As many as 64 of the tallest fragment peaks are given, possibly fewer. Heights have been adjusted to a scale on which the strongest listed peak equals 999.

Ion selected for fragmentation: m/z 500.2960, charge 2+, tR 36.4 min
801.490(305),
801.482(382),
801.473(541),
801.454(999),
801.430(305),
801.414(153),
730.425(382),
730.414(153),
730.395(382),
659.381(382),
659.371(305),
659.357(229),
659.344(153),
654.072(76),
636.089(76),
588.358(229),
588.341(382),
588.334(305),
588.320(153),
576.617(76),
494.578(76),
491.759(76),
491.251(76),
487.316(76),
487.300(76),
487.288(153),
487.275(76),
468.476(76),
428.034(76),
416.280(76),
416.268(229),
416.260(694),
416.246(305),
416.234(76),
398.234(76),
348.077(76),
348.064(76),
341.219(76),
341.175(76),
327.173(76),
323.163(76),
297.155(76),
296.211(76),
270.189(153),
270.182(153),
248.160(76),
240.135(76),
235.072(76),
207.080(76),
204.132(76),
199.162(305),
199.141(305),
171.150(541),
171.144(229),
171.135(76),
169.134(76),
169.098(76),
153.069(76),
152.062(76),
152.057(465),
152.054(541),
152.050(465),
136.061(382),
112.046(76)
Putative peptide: VVAAATAPATK
How sure: secure, 99%
Not ruled out: nothing close
Modified residues: none | Elemental formula: C44H78N12O14 | Precursor error: +1.4 ppm | Matched intensity: 27% | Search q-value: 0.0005 | Source protein: Uncharacterized protein (CHLRE_16g659700v5, A0A2K3CTI5) | Residues: 91-101 | Observed mass: 998.577 Da | Residues the ladder does not order: P8-A9, T10-K11
Assignments:
ion	m/z
a2	171.150
b2	199.141
APA internal	240.135
y2	248.160
b3	270.182
b4	341.219
y4-H2O	398.234
y4	416.246
y5	487.288
y6	588.334
y7	659.371
y8	730.414
y9	801.454

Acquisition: Sample species: Chlamydomonas reinhardtii. The peptides result from digestion with trypsin. Run on TripleTOF 5600.